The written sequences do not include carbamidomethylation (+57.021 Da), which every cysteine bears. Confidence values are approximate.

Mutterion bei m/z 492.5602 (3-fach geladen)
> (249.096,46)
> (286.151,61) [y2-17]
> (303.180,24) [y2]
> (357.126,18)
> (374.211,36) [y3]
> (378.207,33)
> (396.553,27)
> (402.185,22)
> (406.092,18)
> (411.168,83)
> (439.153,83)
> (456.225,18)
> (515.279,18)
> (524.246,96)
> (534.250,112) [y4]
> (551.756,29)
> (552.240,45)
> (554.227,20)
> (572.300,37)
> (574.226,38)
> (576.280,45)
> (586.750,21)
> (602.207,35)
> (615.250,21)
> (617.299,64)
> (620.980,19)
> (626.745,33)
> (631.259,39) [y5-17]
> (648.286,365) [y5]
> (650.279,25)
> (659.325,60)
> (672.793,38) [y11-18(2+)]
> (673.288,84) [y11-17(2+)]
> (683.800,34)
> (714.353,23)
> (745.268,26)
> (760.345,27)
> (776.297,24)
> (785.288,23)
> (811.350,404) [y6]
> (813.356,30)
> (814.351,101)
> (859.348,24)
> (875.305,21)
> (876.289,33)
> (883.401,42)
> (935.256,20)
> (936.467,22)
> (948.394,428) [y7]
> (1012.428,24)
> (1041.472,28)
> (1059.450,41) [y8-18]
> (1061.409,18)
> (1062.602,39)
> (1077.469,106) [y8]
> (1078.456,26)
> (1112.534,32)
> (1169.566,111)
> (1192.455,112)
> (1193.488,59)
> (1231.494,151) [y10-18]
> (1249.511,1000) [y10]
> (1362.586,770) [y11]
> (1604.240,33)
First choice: ILGDEHYNCAQR, 0.99
PTMs: only the fixed ones | Calculated mass: 1474.6623 Da | Backbone bonds with an ion: 9 of 11 | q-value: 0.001 | From protein: ATP synthase subunit beta (atpD, A5FLS1) | Protein positions: 388-399 | Protein's organism: Flavobacterium johnsoniae | Measured neutral mass: 1474.659 Da | Residues the ladder does not order: G3-D4, Q11-R12

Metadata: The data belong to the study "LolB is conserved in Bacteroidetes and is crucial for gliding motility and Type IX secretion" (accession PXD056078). Sample species: Flavobacterium johnsoniae. Enzymatic digestion was performed using trypsin. Spectra were acquired on timsTOF Pro.